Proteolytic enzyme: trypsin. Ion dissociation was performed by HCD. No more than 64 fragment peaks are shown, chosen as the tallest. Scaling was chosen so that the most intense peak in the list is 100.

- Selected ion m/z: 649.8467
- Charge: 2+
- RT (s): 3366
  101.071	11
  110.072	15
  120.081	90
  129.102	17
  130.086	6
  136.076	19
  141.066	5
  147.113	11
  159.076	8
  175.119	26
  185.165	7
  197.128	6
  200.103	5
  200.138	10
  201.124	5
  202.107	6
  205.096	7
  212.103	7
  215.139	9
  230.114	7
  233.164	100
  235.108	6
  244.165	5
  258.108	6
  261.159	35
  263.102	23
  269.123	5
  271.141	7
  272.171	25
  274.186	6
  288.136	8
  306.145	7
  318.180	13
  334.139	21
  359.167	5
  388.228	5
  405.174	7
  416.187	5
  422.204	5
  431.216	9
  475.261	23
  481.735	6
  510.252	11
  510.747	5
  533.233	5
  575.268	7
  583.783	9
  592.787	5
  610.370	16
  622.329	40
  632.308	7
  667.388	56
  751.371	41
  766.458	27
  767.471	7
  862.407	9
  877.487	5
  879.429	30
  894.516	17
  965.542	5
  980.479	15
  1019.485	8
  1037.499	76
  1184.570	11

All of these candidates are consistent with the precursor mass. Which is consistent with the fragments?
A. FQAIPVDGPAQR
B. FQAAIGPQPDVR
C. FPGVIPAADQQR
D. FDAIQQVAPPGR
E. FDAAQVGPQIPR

It's E: FDAAQVGPQIPR.

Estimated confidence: 0.99
Ions assigned: 101.071 is immonium Q; 120.081 is immonium F; 175.119 is y1+; 235.108 is a2+; 258.108 is DAA internal; 263.102 is b2+; 271.141 is AAQ internal; 272.171 is y2+; 306.145 is a3+; 334.139 is b3+; 405.174 is b4+; 533.233 is b5+; 610.370 is y5+; 632.308 is b6+; 667.388 is y6+; 766.458 is y7+; 877.487 is y8-NH3+; 894.516 is y8+; 965.542 is y9+
Likely interfering peptide: IFGTQEFSNVR, 2+, precursor 649.33. Ions: 261.159 is b2+; 274.186 is y2+; 318.180 is b3+; 388.228 is y3+; 475.261 is y4+; 622.329 is y5+; 751.371 is y6+; 879.429 is y7+; 980.479 is y8+; 1037.499 is y9+; 1184.570 is y10+